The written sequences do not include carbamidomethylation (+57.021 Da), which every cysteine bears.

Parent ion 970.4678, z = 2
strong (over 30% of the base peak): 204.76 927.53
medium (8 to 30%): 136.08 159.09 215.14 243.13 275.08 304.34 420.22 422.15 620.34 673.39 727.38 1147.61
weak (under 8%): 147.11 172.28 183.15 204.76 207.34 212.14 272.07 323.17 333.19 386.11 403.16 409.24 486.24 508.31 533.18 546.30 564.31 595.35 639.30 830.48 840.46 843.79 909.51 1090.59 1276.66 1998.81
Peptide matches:
- IECNFEGYPPITVSWK	high
Modifications: only the fixed ones; Molecular formula: C90H130N20O26S; Bonds covered: 11 of 15; Measured neutral mass: 1938.921 Da
Annotated peaks:
147.11: y1 +K
333.19: y2 +W
420.22: y3 +S
620.34: y5 +TV
830.48: y7 +PI
927.53: y8 +P
1090.59: y9 +Y
1147.61: y10 +G
1276.66: y11 +E
243.13: b2 +IE
403.16: b3 +C
909.51: y8-H2O
215.14: a2
275.08: CN internal
409.24: PPIT internal
422.15: CNF internal
508.31: PPITV internal
595.35: PPITVS internal
136.08: immonium Y
159.09: immonium W

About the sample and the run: Digestion: trypsin. Instrument for these spectra: Q Exactive.